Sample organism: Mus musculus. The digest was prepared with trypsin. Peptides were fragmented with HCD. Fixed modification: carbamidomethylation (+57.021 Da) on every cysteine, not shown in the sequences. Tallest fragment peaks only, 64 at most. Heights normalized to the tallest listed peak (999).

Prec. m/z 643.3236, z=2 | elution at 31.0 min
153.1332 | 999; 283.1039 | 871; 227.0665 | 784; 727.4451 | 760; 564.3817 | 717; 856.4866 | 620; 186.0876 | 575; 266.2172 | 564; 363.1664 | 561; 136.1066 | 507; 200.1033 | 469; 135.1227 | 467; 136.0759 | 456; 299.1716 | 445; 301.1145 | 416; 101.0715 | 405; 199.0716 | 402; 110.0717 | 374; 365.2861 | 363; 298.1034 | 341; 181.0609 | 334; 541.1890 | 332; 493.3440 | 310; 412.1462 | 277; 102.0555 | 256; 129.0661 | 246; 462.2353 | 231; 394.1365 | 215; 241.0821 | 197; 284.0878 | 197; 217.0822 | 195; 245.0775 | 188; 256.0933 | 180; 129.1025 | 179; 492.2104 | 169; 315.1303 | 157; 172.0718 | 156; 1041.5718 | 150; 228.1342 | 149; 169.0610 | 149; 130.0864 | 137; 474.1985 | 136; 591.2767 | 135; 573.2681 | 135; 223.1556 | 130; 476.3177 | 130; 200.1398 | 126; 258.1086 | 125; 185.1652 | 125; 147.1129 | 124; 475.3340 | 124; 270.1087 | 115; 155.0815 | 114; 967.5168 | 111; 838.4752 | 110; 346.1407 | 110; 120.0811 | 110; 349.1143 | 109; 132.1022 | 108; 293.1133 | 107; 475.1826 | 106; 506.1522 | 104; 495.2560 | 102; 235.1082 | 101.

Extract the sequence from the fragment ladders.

Precursor record: m/z 643.3236 | charge 2+ | neutral mass 1284.633 Da.

In the y series, reading runs from the C-terminus and begins at water plus a proton (19.018):
y1 153.1332: +134.1154 = K(+6.02)
y2 266.2172: +113.0840 = L/I
y3 365.2861: +99.0689 = V
y4 493.3440: +128.0579 = Q
y5 564.3817: +71.0377 = A
y6 727.4451: +163.0634 = Y
y7 856.4866: +129.0415 = E
y9 1041.5718: +185.0852 = a gap, perhaps A + N, or G + Q
Beyond the last y ion, up to the whole peptide (MH+): 244.07 = a gap, perhaps D + E

Result: [gap 244.07][gap 185.0852]EYAQVLK[Label:13C(6)], incomplete where a mass is shown. Each L may be isoleucine.

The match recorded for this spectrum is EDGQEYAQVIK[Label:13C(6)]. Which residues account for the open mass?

244.07 Da is ED, whose residues add up to 244.070.
185.0852 Da is GQ, whose residues add up to 185.080.
The peptide's calculated mass is 1284.629 Da.

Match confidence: 99%
Annotated peaks:
- y1, 153.13
- y2, 266.22
- y3, 365.29
- y4, 493.34
- y5, 564.38
- y6, 727.45
- y7, 856.49
- y9, 1041.57
- b2, 245.08
- y1-H2O, 135.12
- y1-NH3, 136.11
- y4-H2O, 475.33
- y4-NH3, 476.32
- y7-H2O, 838.48
- y8-NH3, 967.52
- b2-H2O, 227.07
- b3-H2O, 284.09
- b4-H2O, 412.15
- b5-H2O, 541.19
- a1, 102.06
- a2, 217.08
- int(GQ), 186.09
- int(AQ), 200.10
- int(QV-CO), 200.14
- int(QV), 228.13
- int(YA), 235.11
- int(QE), 258.11
- int(EY), 293.11
- int(AQV), 299.17
- int(DGQ), 301.11
- int(GQE), 315.13
- int(YAQ), 363.17
- int(YAQV), 462.24
- int(QEYA), 492.21
- immonium Q, 101.07
- immonium Y, 136.08